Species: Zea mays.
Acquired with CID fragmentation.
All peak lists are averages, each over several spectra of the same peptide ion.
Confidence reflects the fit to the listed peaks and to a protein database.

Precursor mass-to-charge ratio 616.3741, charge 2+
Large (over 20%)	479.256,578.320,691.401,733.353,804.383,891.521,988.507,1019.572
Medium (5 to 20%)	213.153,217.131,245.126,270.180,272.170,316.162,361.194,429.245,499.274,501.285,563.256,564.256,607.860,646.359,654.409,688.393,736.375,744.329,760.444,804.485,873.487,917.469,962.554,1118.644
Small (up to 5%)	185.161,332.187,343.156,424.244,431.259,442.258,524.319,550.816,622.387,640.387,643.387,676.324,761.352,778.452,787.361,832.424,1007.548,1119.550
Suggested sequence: LVGASLLVFANK 0.99
Chemical formula: C58H98N14O15
Calculated monoisotopic mass: 1230.7336 Da
Share of listed intensity explained: 49%
Bond coverage: 9 of 11
Order taken from the database: A10-K12
Explained peaks: 185.161 is a2, 213.153 is b2, 270.180 is b3, 332.187 is y3, 431.259 is internal-LVFA, 479.256 is y4, 501.285 is y10-18(2+), 550.816 is y11-18(2+), 578.320 is y5, 607.860 is parent-17(2+), 654.409 is b7, 691.401 is y6, 804.485 is y7, 891.521 is y8, 962.554 is y9, 1019.572 is y10, 1118.644 is y11